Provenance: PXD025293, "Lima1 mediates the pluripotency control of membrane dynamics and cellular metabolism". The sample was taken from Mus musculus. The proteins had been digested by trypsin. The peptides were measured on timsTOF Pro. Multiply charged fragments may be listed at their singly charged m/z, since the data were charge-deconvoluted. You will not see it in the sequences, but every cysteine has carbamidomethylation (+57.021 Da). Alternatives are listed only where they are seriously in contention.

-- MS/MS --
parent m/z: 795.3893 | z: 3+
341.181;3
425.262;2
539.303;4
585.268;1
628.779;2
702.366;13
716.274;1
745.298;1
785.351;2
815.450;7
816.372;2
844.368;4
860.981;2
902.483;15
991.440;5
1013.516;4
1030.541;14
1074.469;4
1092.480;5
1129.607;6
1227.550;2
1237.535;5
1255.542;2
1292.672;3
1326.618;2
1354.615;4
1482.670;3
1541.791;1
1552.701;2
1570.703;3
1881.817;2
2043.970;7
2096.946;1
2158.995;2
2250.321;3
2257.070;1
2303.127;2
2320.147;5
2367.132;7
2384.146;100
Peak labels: y3 +HLR at 425.262; y4 +N at 539.303; y5 +Y at 702.366; y6 +L at 815.450; y7 +S at 902.483; y8 +Q at 1030.541; y9 +V at 1129.607; y10 +Y at 1292.672; y16 at 2043.970; y17 +D at 2158.995; b3 +KPD at 341.181; b5 +PM(ox) at 585.268; b6 +C at 745.298; b7 +V at 844.368; b8 +F at 991.440; b9 +T at 1092.480; b10 +Y at 1255.542; b11 +V at 1354.615; b12 +Q at 1482.670; b13^2 +S at 785.351; b17 at 2096.946; y8-NH3 at 1013.516; b9-H2O at 1074.469; b10-H2O at 1237.535; a7 at 816.372; a10 at 1227.550; a11 at 1326.618; p at 2384.146; internal PDPM(ox)CV at 716.274
First choice: KPDPM(ox)CVFTYVQSLYNHLR
Conf.: 0.99
Mods: oxidation on M5; Formula: C107H162N28O30S2; Precursor error: +0.3 ppm; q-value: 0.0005; Taxon: Mus musculus; Neutral mass: 2383.146 Da